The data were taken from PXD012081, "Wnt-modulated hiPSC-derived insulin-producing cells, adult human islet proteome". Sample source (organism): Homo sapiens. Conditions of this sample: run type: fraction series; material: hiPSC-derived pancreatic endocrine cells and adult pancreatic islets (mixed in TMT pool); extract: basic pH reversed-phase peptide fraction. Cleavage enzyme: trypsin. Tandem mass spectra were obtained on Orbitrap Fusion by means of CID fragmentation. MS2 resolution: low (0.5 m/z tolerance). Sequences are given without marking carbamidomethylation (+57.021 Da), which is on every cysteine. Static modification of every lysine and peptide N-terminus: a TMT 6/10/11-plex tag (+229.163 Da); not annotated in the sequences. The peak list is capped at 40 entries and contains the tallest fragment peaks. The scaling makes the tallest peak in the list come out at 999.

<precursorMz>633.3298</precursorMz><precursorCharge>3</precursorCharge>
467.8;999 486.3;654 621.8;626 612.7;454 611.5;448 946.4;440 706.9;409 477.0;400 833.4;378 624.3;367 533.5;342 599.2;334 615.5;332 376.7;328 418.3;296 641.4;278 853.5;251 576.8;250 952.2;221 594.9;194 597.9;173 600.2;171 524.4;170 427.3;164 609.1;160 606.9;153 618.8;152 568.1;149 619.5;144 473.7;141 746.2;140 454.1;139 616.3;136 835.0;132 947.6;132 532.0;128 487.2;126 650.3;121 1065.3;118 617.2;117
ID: TCNM[+15.9949]TVLSM[+15.9949]LPTLR
Probability correct: 0.90
Other candidates: nothing close
Elemental formula: C76[13C]4H141N20[15N]O25S3 | Monoisotopic mass: 1896.9674 Da | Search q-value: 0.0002 | Protein match: Peroxisomal biogenesis factor 3 (PEX3, P56589) | Species: Homo sapiens
Matched peaks: 473.7: y8(2+); 486.3: y4; 487.2: y4 iso1; 524.4: b7-H2O(2+); 533.5: b7(2+); 576.8: b8(2+); 599.2: y5; 600.2: y5 iso1; 641.4: b9-H2O(2+); 650.3: b9(2+); 706.9: b10(2+); 746.2: y6; 833.4: y7; 853.5: b5 or b13-H2O(2+); 946.4: y8; 952.2: b6; 1065.3: b7